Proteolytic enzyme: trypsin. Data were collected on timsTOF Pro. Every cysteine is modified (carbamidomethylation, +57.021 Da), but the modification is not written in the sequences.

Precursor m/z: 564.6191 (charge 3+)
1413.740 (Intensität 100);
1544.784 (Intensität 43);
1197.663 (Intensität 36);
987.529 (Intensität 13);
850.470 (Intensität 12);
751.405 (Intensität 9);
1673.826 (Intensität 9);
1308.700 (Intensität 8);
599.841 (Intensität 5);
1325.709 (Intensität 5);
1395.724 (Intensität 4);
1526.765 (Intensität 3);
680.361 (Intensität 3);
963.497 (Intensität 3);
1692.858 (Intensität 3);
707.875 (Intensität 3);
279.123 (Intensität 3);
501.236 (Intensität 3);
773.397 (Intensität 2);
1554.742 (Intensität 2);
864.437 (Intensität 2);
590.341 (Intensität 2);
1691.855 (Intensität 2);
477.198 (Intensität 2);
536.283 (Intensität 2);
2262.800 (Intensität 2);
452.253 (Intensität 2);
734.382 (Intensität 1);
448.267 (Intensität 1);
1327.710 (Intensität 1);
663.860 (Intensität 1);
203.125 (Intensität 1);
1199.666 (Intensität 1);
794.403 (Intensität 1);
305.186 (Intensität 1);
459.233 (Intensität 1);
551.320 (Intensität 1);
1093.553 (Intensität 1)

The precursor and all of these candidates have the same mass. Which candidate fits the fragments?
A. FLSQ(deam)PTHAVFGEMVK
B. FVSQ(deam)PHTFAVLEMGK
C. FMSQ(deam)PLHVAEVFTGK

Answer C: FMSQ(deam)PLHVAEVFTGK. b and y ions with a match: 1 for A, 1 for B and 11 for C.

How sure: firm, 98%
Peak assignments: 305.186 -> y3, 452.253 -> y4, 551.320 -> y5, 663.860 -> y12++, 680.361 -> y6, 734.382 -> y7-NH3, 751.405 -> y7, 850.470 -> y8, 987.529 -> y9, 1197.663 -> y11, 1308.700 -> y12-H2O, 1395.724 -> y13-H2O, 1413.740 -> y13, 1526.765 -> y14-H2O, 1544.784 -> y14, 1691.855 -> precursor, 1692.858 -> precursor iso1